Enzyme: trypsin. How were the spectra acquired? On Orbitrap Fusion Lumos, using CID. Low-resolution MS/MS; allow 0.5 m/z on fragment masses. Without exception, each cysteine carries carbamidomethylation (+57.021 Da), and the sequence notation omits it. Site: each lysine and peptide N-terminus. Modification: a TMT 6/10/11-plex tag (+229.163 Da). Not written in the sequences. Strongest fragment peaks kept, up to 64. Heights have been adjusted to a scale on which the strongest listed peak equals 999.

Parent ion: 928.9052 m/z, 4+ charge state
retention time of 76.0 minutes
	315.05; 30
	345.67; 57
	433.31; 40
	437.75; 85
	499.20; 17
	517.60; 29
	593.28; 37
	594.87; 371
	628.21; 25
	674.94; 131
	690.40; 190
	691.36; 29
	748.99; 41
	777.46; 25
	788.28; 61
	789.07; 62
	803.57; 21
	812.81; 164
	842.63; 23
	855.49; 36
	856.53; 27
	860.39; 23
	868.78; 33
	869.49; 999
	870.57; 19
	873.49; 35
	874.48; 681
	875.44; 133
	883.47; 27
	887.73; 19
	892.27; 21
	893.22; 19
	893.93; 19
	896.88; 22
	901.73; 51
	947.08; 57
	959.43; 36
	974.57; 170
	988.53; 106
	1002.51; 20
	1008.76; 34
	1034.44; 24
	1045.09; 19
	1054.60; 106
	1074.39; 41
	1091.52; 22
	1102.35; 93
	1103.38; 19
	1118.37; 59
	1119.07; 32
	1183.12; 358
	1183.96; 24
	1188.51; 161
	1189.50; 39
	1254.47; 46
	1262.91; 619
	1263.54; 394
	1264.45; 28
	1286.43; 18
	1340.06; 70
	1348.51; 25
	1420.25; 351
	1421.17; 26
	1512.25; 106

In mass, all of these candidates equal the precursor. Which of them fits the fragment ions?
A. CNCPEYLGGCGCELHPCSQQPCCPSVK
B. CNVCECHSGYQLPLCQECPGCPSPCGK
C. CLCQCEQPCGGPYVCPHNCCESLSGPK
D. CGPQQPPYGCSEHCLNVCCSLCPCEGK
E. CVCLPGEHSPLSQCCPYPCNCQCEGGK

Choice B, CNVCECHSGYQLPLCQECPGCPSPCGK.

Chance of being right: 99%
Assigned peaks: y4++ = 345.67 | y2+ = 433.31 | y6++ = 437.75 | y3+ = 593.28 | y9++ = 594.87 | y10++ = 674.94 | y4+ = 690.40 | y4+ iso1 = 691.36 | b10++ = 748.99 | y5+ = 777.46 | y12++ = 803.57 | b11++ = 812.81 | b12++ = 869.49 | y6+ = 874.48 | y6+ iso1 = 875.44 | y13++ = 883.47 | b5+ = 892.27 | b14++ = 974.57 | y15++ = 988.53 | b15++ = 1054.60 | y8+ = 1091.52 | b17++ = 1183.12 | y9+ = 1188.51 | y20++ or b18++ = 1262.91 | b20++ = 1340.06 | y10+ = 1348.51 | b21++ = 1420.25 | b23++ = 1512.25